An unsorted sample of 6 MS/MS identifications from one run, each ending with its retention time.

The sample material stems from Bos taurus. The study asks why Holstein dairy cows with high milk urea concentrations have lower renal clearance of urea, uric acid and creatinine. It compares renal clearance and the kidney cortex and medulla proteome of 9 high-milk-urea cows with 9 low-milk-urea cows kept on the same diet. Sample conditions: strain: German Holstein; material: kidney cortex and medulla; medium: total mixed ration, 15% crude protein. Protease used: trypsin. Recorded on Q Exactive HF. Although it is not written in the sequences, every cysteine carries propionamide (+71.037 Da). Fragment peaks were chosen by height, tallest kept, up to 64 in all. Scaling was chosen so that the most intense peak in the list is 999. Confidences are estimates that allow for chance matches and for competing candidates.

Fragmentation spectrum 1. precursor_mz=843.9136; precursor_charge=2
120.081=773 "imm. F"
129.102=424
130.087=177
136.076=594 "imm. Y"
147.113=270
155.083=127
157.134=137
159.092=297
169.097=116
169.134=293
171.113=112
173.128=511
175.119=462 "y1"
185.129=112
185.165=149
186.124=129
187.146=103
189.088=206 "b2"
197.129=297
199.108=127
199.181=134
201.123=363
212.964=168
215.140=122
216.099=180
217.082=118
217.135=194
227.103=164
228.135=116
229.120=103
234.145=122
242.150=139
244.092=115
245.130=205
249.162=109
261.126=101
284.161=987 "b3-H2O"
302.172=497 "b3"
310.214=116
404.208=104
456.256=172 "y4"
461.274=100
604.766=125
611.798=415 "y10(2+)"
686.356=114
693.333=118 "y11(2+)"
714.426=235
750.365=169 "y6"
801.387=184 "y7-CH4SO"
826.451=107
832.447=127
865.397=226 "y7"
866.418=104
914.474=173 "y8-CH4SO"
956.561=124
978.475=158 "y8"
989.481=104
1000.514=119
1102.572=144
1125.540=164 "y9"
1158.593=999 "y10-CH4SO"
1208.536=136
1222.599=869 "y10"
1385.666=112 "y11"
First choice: TSIYPFLDFM(ox)PSPR
Assignment confidence: firm
Elution time: 79.0 minutes

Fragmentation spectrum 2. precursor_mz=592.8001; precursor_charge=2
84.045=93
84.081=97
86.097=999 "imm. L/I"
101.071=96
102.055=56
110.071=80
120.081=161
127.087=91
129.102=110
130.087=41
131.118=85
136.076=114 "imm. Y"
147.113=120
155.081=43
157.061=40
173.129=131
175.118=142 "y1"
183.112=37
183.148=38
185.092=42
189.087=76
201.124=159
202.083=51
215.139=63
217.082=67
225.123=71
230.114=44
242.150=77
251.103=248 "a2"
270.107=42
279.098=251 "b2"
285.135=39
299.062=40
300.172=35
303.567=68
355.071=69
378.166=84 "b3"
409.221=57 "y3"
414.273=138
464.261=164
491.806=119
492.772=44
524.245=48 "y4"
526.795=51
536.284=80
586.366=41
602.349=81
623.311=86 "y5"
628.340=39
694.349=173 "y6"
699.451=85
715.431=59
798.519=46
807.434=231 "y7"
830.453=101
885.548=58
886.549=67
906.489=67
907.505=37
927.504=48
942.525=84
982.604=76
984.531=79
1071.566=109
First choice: DYVLAVDAYR
Assignment confidence: firm
Another precursor seems to contribute: SNPSVLQGLLR, charge 2, m/z 592.34; its peaks: b2 202.083, y5 586.366, y6 699.451, y7 798.519, y8 885.548, y9 982.604
Elution time: 58.6 minutes

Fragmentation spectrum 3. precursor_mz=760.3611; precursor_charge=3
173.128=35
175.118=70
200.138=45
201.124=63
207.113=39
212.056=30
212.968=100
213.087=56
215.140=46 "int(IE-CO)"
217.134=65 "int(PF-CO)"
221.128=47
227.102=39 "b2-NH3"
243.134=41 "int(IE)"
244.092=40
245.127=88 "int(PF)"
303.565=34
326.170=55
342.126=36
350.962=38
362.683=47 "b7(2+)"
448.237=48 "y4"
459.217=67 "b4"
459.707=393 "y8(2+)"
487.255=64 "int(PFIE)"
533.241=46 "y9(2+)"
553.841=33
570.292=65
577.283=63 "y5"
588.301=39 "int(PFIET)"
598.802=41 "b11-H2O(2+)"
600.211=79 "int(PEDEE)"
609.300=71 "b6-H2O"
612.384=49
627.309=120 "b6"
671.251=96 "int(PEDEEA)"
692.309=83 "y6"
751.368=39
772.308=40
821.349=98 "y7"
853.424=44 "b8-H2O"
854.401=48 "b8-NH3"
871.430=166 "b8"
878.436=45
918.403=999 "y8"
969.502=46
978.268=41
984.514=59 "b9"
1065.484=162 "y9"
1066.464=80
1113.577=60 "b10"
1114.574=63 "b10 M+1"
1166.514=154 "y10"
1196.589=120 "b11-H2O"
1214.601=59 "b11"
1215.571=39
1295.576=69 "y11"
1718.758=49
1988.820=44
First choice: DKNTPAPFIETFPEDEEATK
Assignment confidence: firm
Elution time: 61.4 minutes

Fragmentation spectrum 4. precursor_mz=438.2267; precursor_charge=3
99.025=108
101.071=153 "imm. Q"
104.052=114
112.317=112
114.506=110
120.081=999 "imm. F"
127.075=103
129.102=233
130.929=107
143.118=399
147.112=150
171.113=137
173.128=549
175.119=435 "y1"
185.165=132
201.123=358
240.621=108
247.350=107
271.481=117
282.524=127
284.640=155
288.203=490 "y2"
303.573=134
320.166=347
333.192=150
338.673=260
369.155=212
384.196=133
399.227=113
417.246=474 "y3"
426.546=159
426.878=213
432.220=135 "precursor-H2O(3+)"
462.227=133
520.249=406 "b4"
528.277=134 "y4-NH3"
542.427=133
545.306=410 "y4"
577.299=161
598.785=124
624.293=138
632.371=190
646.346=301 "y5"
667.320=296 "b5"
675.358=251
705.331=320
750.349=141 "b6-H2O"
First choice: FRDTFTQELR
Assignment confidence: firm
Elution time: 38.2 minutes

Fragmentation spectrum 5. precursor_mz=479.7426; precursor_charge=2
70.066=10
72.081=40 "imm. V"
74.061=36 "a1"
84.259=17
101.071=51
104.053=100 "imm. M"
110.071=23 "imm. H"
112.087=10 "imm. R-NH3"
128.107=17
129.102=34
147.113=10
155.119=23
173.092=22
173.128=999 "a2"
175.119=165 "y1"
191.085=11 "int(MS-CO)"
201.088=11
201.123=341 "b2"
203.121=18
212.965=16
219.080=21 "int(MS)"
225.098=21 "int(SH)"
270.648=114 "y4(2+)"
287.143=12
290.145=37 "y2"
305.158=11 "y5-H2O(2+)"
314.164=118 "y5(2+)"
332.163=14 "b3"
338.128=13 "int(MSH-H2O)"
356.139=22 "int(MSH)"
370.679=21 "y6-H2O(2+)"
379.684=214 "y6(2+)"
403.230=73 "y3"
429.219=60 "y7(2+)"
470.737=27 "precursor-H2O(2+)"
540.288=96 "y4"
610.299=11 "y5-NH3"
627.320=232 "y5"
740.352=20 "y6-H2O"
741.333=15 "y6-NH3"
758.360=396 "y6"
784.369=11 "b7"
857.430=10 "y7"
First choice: TVMSHIDR
Assignment confidence: firm
Elution time: 15.7 minutes

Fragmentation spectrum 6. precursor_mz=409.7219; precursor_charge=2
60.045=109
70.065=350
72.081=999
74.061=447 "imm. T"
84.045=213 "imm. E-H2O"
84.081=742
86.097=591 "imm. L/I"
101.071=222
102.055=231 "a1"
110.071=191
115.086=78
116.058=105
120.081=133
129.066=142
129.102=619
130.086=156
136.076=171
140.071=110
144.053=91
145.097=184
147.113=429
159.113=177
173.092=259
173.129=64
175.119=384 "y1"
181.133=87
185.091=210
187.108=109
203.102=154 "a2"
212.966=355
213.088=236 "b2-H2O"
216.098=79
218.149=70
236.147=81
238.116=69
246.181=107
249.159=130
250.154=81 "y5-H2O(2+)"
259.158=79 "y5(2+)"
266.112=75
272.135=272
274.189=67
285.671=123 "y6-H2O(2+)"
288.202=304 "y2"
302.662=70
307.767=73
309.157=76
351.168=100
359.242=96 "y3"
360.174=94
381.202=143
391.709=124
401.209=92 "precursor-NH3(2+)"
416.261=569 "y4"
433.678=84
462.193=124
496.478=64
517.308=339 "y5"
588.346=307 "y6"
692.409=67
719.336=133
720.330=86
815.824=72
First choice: ETATGALR
Assignment confidence: firm
Elution time: 14.8 minutes